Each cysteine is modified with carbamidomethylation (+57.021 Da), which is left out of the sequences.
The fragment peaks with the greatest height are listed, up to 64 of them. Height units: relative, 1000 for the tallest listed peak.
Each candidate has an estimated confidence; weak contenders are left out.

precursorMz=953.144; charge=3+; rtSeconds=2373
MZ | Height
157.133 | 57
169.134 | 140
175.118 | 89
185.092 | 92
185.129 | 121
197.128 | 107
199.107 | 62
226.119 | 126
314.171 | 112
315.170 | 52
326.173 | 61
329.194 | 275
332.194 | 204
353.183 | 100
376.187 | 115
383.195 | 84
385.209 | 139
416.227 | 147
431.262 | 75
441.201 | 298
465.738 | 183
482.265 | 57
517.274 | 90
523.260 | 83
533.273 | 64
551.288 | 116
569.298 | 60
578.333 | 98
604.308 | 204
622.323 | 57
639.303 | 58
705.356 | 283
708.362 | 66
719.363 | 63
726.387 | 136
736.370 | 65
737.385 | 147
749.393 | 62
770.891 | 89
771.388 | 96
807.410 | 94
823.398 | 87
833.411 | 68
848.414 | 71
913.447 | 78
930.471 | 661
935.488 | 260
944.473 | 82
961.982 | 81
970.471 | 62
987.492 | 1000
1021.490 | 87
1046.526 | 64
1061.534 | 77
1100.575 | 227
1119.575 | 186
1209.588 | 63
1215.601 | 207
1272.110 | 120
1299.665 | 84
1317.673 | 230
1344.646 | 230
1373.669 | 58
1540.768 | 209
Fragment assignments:
175.118  y1
329.194  y3
416.227  y4
517.274  y5
604.308  y6
705.356  y7
353.183  y7++
833.411  y8
930.471  y9
465.738  y9++
987.492  y10
1100.575  y11
1215.601  y12
1344.646  y13
1540.768  y15
770.891  y15++
913.447  y18++
961.982  y19++
185.129  b2
314.171  b3
385.209  b4
482.265  b5
569.298  b6
737.385  b8
935.488  b10
1119.575  b12
1317.673  b14
970.471  y10-NH3
551.288  b6-H2O
1299.665  b14-H2O
157.133  a2
169.134  PV-CO internal
185.092  PS internal
197.128  PV internal
199.107  PT internal
226.119  PQ internal
326.173  PVE internal
383.195  PTPS internal
441.201  PVED internal
639.303  PTPVED internal
771.388  y15++ isotope
Best match: LAEAPSPAPTPSPTPVEDLGPQTSTSPGR [confident]
PTMs: none; Calculated mass: 2856.4141 Da; Explained intensity: 78%; Cleavages seen: 22 of 28; Source protein: Protein scribble homolog (SCRIB, Q14160); Observed mass: 2856.410 Da; Stretches of unproven order: L1-A2, P7-A8, P9-T10, P13-T14, P15-V16, P27-G28

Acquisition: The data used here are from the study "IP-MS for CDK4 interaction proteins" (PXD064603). The sample is from Homo sapiens. Sample details: strain: HEK-293T; material: cells; genotype: Flag-CDK4 overexpression; treatment: anti-Flag immunoprecipitation; time: 48 h after transfection; extract: Flag M2-agarose pull-down, SDS-PAGE. Protease: trypsin. These are HCD spectra acquired on Orbitrap Fusion Lumos.